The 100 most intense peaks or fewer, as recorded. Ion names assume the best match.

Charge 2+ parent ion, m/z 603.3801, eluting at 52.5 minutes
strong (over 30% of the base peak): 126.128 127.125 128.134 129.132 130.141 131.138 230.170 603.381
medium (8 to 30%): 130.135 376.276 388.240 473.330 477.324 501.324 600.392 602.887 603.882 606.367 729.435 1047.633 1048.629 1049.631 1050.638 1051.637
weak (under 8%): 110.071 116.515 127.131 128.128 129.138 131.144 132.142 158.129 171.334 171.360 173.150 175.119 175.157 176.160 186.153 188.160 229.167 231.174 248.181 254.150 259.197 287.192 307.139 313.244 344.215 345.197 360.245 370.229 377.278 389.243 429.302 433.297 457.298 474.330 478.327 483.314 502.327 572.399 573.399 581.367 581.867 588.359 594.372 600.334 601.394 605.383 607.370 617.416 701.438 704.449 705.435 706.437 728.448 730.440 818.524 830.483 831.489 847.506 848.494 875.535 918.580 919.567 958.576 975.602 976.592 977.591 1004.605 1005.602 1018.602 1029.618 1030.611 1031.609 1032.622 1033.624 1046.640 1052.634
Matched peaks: y1 = 376.276; y2 = 477.324; y3 = 606.367; y4 = 705.435; y5 = 818.524; y6 = 919.567; b1 = 287.192; b2 = 388.240; b3 = 501.324; b4 = 600.392; b5 = 729.435; b6 = 830.483; y3-H2O = 588.359; y4-H2O(2+) = 344.215; b2-H2O = 370.229; b3-H2O = 483.314; a1 = 259.197; a2 = 360.245; a3 = 473.330; a4 = 572.399; a5 = 701.438; precursor-H2O(2+) = 594.372; precursor(2+) = 603.381; whole tag = 230.170; reporter ion = 126.128; reporter ion = 127.125; reporter ion = 127.131; reporter ion = 128.128; reporter ion = 128.134; reporter ion = 129.132; reporter ion = 129.138; reporter ion = 130.135; reporter ion = 130.141; reporter ion = 131.138; reporter ion = 131.144; reporter ion M+1 = 132.142; whole tag M+1 = 231.174; y1 M+1 = 377.278; b2 M+1 = 389.243; a3 M+1 = 474.330; y2 M+1 = 478.327; b3 M+1 = 502.327; a4 M+1 = 573.399; b4 M+1 = 601.394; precursor(2+) M+1 = 603.882; y3 M+1 = 607.370; y4 M+1 = 706.437; b5 M+1 = 730.440; b6 M+1 = 831.489
Sequence: (+229.16)-GTLVQ(+0.98)TK(+229.16) [0.99]
PTMs: a TMT 6/10/11-plex tag on the N-terminus, deamidation on Q5 and a TMT 6/10/11-plex tag on K7
Formula: C48[13C]8H98N10[15N]2O16
Error: +2.0 ppm
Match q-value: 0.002
Neutral mass: 1204.746 Da
Order taken from the database: none

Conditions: Derived from Homo sapiens. Sample conditions: strain: HUDEP2; material: cells; mixed conditions: wild type and HBB knockout. Proteins were subjected to digestion with trypsin. The peptide ions were fragmented by HCD; the mass spectrometer was LTQ Orbitrap.